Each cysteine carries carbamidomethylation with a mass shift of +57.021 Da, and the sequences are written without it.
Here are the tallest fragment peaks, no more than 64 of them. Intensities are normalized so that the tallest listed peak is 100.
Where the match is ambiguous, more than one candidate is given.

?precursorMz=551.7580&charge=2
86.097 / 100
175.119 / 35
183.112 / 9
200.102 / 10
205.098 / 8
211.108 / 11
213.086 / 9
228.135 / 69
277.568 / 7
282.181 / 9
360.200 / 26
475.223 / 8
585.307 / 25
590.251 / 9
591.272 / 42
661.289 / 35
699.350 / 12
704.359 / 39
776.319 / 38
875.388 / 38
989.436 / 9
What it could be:
#1 INVDADDQGR, 99%
Mods: none
Calculated mass: 1101.5051 Da
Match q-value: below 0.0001
Observed mass: 1101.501 Da
Order not fixed by the main ion series: Q8-G9
Assignments:
86.097 / 100 (immonium L/I)
175.119 / 35 (y1)
183.112 / 9 (n/a)
200.102 / 10 (n/a)
205.098 / 8 (n/a)
211.108 / 11 (b2-NH3)
213.086 / 9 (n/a)
228.135 / 69 (b2)
277.568 / 7 (n/a)
282.181 / 9 (n/a)
360.200 / 26 (y3)
475.223 / 8 (y4)
585.307 / 25 (n/a)
590.251 / 9 (y5)
591.272 / 42 (n/a)
661.289 / 35 (y6)
699.350 / 12 (n/a)
704.359 / 39 (n/a)
776.319 / 38 (y7)
875.388 / 38 (y8)
989.436 / 9 (y9)

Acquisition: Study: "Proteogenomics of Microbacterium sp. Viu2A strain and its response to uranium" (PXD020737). The analysed material came from Microbacterium sp. The sample: strain: Viu2A. The digestion used trypsin. The experiment used Q Exactive HF as its mass spectrometer.